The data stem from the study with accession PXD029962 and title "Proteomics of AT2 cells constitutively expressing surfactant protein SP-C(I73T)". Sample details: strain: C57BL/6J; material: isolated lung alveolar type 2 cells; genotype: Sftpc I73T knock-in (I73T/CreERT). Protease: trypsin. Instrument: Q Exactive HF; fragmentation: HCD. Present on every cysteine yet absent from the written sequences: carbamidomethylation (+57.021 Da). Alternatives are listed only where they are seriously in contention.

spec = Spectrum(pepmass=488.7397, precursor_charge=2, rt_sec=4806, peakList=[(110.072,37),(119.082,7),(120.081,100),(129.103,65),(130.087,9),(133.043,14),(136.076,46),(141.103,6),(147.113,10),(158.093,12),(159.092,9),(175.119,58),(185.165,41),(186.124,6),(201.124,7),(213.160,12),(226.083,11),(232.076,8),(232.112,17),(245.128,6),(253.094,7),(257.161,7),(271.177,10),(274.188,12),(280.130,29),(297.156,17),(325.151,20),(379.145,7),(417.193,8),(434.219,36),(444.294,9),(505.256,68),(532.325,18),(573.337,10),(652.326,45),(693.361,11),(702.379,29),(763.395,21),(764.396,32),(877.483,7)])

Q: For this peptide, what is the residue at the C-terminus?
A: The residue is arginine (R).

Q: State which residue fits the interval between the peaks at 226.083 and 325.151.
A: Gap: 99.068 | Match: valine (V) | Residue mass: 99.068

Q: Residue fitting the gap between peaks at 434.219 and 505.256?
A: Taking the difference yields 71.037, in agreement with alanine (A), residue mass 71.037.

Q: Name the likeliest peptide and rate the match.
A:
#1 (-17.03)-QNVFACVR (firm)

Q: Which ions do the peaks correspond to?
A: imm. F at 120.081; imm. C(cam) at 133.043; y1-NH3 at 158.093; y1 at 175.119; b2 at 226.083; internal AC at 232.076; y2-NH3 at 257.161; y2 at 274.188; a3 at 297.156; b3 at 325.151; internal FAC at 379.145; y3-NH3 at 417.193; y3 at 434.219; y4 at 505.256; y5 at 652.326

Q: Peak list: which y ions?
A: y1, y2, y3, y4 and y5.

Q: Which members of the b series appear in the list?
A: b2 and b3.